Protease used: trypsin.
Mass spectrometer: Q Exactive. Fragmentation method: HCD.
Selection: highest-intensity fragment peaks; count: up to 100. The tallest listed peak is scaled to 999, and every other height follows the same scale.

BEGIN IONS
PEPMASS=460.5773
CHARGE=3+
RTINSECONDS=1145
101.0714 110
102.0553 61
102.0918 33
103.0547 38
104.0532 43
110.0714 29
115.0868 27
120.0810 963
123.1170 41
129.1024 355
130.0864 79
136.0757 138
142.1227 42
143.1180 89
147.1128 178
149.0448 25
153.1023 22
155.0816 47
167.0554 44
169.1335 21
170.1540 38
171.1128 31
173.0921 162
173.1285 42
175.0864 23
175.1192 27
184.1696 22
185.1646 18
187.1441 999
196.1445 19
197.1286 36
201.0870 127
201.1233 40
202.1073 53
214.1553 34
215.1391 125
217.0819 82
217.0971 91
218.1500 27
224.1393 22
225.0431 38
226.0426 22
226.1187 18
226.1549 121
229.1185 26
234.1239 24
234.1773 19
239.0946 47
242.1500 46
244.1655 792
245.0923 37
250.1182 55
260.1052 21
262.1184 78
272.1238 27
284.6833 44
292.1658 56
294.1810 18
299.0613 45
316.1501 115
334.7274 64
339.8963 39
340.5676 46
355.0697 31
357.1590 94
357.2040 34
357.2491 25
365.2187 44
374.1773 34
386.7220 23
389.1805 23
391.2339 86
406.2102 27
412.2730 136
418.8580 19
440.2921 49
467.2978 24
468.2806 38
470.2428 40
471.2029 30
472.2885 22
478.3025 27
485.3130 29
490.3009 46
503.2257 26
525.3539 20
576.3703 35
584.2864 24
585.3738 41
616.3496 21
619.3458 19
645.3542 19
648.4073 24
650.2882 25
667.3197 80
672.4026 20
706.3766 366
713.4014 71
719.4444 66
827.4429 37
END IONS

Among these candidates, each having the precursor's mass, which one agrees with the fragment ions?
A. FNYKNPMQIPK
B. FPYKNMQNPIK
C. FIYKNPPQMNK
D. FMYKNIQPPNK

FNYKNPMQIPK, option A. Match counts for b and y ions: 10 for A, 2 for B, 1 for C and 2 for D.

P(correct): 99%
Ions assigned: [(147.1128, "y(1)"), (244.1655, "y(2)"), (357.2491, "y(3)"), (485.3130, "y(4)"), (616.3496, "y(5)"), (713.4014, "y(6)"), (357.2040, "y(6)++"), (827.4429, "y(7)"), (262.1184, "b(2)"), (667.3197, "b(5)"), (129.1024, "y(1)-H2O"), (130.0864, "y(1)-NH3"), (226.1549, "y(2)-H2O"), (467.2978, "y(4)-H2O"), (468.2806, "y(4)-NH3"), (245.0923, "b(2)-NH3"), (650.2882, "b(5)-NH3"), (374.1773, "b(6)-NH3++"), (234.1239, "a(2)"), (357.1590, "int(PMQ)"), (406.2102, "int(NYK)"), (470.2428, "int(PMQI)"), (471.2029, "int(NPMQ)"), (101.0714, "imm. Q"), (104.0532, "imm. M"), (120.0810, "imm. F"), (136.0757, "imm. Y")]